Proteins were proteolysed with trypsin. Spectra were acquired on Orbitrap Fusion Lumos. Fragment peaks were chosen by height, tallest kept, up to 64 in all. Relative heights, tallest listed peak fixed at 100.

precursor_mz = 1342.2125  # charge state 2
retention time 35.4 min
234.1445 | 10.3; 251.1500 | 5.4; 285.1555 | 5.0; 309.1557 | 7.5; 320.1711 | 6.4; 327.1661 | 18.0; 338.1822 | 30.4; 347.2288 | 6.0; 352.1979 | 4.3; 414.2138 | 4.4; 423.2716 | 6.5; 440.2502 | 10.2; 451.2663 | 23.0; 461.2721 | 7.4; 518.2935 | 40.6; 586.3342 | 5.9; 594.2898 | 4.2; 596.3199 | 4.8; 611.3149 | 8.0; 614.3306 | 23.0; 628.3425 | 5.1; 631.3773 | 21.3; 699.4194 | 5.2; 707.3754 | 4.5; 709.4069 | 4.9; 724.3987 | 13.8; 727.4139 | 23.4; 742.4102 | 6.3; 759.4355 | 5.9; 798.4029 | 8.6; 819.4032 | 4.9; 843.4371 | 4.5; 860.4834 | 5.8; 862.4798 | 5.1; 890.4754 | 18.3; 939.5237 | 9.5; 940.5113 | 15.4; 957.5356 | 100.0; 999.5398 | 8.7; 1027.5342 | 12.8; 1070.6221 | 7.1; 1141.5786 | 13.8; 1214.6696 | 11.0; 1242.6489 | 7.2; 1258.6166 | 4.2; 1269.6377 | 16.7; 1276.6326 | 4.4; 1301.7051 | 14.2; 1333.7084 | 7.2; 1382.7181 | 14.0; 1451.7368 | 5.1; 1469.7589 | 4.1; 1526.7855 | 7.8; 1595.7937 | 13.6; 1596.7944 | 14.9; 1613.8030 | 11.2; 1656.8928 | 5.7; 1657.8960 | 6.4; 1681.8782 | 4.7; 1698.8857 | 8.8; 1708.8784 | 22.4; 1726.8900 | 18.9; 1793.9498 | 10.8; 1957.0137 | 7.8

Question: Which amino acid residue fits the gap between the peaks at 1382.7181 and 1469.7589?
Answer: Spacing 87.0408 -> serine (S), residue mass 87.0320.

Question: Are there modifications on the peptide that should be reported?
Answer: No modification to report.

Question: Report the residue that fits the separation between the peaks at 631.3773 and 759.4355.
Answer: Subtraction gives 128.0582, which matches the residue mass of glutamine (Q) (128.0586).

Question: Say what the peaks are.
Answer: 234.1445 is y2 | 251.1500 is internal-HL | 285.1555 is internal-IGN | 309.1557 is internal-PTQ-H2O | 320.1711 is b3-H2O | 327.1661 is internal-PTQ | 338.1822 is b3 | 347.2288 is y3 | 352.1979 is internal-THL | 414.2138 is internal-HLY | 423.2716 is a4 | 440.2502 is internal-IPTQ | 451.2663 is b4 | 461.2721 is y4 | 518.2935 is y5 | 586.3342 is a5 | 596.3199 is b5-H2O | 611.3149 is internal-PTQIGN | 614.3306 is b5 | 631.3773 is y6 | 699.4194 is a6 | 709.4069 is b6-H2O | 727.4139 is b6 | 742.4102 is y7-NH3 | 759.4355 is y7 | 798.4029 is b14-H2O++ | 860.4834 is y8 | 862.4798 is a7 | 890.4754 is b7 | 939.5237 is y9-H2O | 940.5113 is y9-NH3 | 957.5356 is y9 | 999.5398 is a8 | 1027.5342 is b8 | 1070.6221 is y10 | 1141.5786 is b9 | 1214.6696 is y12 | 1269.6377 is b10 | 1301.7051 is y13 | 1333.7084 is precursor-NH3++ | 1382.7181 is b11 | 1451.7368 is b12-H2O | 1469.7589 is b12 | 1526.7855 is b13 | 1595.7937 is b14-H2O | 1596.7944 is b14-H2O 13C | 1613.8030 is b14 | 1656.8928 is y16 | 1657.8960 is y16 13C | 1698.8857 is a15 | 1708.8784 is b15-H2O | 1726.8900 is b15 | 1793.9498 is y17 | 1957.0137 is y18

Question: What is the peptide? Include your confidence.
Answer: VTHLYLYHNQLSGSIPTQIGNLSK
Confidence: 0.99